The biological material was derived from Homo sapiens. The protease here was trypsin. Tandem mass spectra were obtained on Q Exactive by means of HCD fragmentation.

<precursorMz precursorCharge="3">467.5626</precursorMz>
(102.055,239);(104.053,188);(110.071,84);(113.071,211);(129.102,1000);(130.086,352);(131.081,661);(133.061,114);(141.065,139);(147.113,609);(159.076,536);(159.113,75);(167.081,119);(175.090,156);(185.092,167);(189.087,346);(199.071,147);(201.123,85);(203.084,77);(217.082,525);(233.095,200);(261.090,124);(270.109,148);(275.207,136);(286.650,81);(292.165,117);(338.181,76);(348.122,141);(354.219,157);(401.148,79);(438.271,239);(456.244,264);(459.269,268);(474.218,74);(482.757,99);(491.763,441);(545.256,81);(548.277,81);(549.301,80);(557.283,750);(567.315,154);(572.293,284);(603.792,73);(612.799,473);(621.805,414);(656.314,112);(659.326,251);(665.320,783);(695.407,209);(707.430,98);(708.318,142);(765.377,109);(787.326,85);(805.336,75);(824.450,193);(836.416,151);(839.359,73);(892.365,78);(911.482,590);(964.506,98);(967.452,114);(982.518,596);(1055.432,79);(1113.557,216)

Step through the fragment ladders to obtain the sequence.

Precursor neutral mass is 1399.666 Da (m/z 467.5626, charge state 3+).

Beginning at water plus a proton (19.018), read the y ions from the C-terminus:
y1 147.113: +128.095 = K
y2 275.207: +128.094 = K
y3 438.271: +163.064 = Y
y4 567.315: +129.044 = E
y5 695.407: +128.092 = K
y6 824.450: +129.043 = E
y7 911.482: +87.032 = S
y8 982.518: +71.036 = A
y9 1113.557: +131.039 = M
What is left from the last y ion to MH+: 287.12 = tentatively T + W, order unknown

So far the sequence reads <287.12>MASEKEYKK, with masses in place of the unread parts.

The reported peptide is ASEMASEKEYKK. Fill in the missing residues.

- ASE: calculated 287.112, observed 287.12
Whole peptide: calculated 1399.665 Da, measured 1399.666.

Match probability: 99%
Interpreted peaks:
m/z 102.055: imm. E
m/z 104.053: imm. M
m/z 129.102: y1-H2O+
m/z 130.086: y1-NH3+
m/z 131.081: a2+
m/z 141.065: b2-H2O+
m/z 147.113: y1+
m/z 159.076: b2+
m/z 175.090: int. MA-CO
m/z 189.087: int. SE-CO
m/z 199.071: int. SE-H2O
m/z 203.084: int. MA
m/z 217.082: int. SE
m/z 233.095: int. EM-CO
m/z 261.090: int. EM
m/z 270.109: b3-H2O+
m/z 275.207: y2+
m/z 292.165: int. YK
m/z 348.122: int. SEM
m/z 401.148: b4-H2O+
m/z 438.271: y3+
m/z 456.244: y7++
m/z 474.218: int. SEKE
m/z 482.757: y8-H2O++
m/z 491.763: y8++
m/z 548.277: y9-H2O++
m/z 549.301: y4-H2O+
m/z 557.283: y9++
m/z 567.315: y4+
m/z 612.799: y10-H2O++
m/z 621.805: y10++
m/z 656.314: y11-H2O++
m/z 665.320: y11++
m/z 695.407: y5+
m/z 824.450: y6+
m/z 911.482: y7+
m/z 964.506: y8-H2O+
m/z 982.518: y8+
m/z 1113.557: y9+